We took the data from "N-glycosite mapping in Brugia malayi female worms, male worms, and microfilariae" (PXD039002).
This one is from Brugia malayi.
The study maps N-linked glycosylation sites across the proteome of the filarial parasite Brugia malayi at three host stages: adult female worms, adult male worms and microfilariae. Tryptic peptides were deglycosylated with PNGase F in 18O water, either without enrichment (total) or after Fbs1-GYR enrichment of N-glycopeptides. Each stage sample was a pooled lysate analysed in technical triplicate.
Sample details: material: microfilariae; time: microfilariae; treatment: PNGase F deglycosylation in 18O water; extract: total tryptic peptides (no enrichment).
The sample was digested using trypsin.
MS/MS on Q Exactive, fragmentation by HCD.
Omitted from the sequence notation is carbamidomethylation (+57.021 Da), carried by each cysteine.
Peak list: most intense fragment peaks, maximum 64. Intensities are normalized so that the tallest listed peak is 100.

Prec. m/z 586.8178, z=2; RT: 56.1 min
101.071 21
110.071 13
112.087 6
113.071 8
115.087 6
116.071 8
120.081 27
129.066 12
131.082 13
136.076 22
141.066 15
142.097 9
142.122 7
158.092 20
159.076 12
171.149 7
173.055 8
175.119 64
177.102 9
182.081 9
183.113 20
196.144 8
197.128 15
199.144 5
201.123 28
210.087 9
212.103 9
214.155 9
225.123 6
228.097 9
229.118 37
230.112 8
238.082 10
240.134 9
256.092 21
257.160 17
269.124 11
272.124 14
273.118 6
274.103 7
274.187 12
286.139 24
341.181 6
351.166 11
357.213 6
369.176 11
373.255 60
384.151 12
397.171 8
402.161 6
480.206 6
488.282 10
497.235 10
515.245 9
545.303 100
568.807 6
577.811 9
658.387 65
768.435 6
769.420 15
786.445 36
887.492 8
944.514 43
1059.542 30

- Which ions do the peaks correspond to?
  {"y1 +R": 175.12, "y2 +V": 274.19, "y3 +V": 373.26, "y4 +D": 488.28, "y5 +G": 545.30, "y6 +I": 658.39, "y7 +Q": 786.45, "y8 +T": 887.49, "y9 +G": 944.51, "y10 +D": 1059.54, "b2 +ID": 229.12, "b3 +G": 286.14, "b5 +TQ": 515.25, "y1-NH3": 158.09, "y2-NH3": 257.16, "y7-H2O": 768.44, "y7-NH3": 769.42, "b4-H2O": 369.18, "b5-H2O": 497.24, "a2": 201.12, "parent-H2O++": 577.81, "internal-GT-CO": 131.08, "internal-GT-H2O": 141.07, "internal-GT": 159.08, "internal-VV-CO": 171.15, "internal-DG": 173.06, "internal-VV": 199.14, "internal-TQ-H2O": 212.10, "internal-TQ": 230.11, "internal-DGT-H2O": 256.09, "internal-GDV": 272.12, "internal-DGT": 274.10, "internal-DGTQ": 402.16, "imm(Q)": 101.07, "imm(R-NH3)": 112.09}

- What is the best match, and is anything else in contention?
  IDGTQIGDVVR 99%